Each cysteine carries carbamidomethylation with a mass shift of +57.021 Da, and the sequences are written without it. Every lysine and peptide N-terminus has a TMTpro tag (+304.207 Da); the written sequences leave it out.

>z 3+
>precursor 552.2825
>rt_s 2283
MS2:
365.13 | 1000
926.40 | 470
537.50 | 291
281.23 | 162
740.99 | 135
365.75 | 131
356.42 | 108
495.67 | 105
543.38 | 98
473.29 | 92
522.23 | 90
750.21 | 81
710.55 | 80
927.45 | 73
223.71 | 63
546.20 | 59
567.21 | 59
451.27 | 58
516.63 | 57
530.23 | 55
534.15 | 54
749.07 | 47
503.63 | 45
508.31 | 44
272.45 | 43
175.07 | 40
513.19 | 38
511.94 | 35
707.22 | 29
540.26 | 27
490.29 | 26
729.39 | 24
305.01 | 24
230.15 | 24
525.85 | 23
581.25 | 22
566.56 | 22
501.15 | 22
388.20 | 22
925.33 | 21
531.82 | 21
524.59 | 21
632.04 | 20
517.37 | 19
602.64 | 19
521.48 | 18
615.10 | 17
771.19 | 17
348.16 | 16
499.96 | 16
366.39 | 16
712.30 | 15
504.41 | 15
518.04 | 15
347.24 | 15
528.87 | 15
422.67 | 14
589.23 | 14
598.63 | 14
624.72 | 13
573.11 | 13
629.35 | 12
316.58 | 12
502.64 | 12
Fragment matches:
m/z 175.07: y1 +R
m/z 223.71: y3++ +RD
m/z 281.23: y4++ +N(deam)
m/z 729.39: y6 +PA
m/z 365.13: y6++
m/z 473.29: y8++ +TD
m/z 537.50: y9++ +E
m/z 581.25: b2 +YI
m/z 710.55: b3 +E
m/z 926.40: b5 +TD
m/z 740.99: b10++
m/z 543.38: y4-H2O
m/z 356.42: y6-H2O++
Peptide call: YIETDPAN(deam)RDR (prob. 0.95)
PTMs: deamidation on N8
Formula: C64[13C]7H112N18[15N]2O25
Theoretical neutral mass: 1653.8283 Da
Mass error: -1.6 ppm
Measured neutral mass: 1653.826 Da
Order not shown by the fragments: Y1-I2, T4-D5, P6-A7, R9-D10

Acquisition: The biological source of the sample is Homo sapiens. Digested with trypsin. Which instrument and fragmentation? Orbitrap Fusion Lumos and CID. MS2 resolution: low (0.5 m/z tolerance).